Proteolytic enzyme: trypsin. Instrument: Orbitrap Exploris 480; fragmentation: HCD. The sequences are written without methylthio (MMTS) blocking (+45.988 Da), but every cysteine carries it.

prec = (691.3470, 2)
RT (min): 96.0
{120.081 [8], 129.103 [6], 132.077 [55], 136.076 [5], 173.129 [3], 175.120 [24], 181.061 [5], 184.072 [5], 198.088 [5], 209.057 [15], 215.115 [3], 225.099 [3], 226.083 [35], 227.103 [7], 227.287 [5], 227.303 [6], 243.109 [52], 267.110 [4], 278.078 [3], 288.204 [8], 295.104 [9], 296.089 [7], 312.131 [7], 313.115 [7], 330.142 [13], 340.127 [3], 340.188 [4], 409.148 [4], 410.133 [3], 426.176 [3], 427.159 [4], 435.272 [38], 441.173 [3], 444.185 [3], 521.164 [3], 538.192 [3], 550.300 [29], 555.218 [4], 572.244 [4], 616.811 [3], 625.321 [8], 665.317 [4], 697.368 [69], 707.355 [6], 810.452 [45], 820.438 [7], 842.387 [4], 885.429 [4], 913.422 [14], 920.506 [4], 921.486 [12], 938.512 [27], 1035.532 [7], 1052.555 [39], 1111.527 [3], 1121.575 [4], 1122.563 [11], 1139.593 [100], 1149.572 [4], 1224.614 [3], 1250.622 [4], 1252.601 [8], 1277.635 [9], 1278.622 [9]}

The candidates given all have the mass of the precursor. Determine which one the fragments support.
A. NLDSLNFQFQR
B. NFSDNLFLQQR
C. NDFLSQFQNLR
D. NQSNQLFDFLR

D, sequence NQSNQLFDFLR.

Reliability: 99%
Assigned peaks: 175.120 = y1 +R, 288.204 = y2 +L, 435.272 = y3 +F, 550.300 = y4 +D, 697.368 = y5 +F, 810.452 = y6 +L, 938.512 = y7 +Q, 1052.555 = y8 +N, 1139.593 = y9 +S, 243.109 = b2 +NQ, 330.142 = b3 +S, 444.185 = b4 +N, 572.244 = b5 +Q, 920.506 = y7-18, 921.486 = y7-17, 1035.532 = y8-17, 1121.575 = y9-18, 1122.563 = y9-17, 1250.622 = y10-17, 625.321 = y10-18(2+), 225.099 = b2-18, 226.083 = b2-17, 312.131 = b3-18, 313.115 = b3-17, 426.176 = b4-18, 427.159 = b4-17, 555.218 = b5-17, 215.115 = a2, 120.081 = imm. F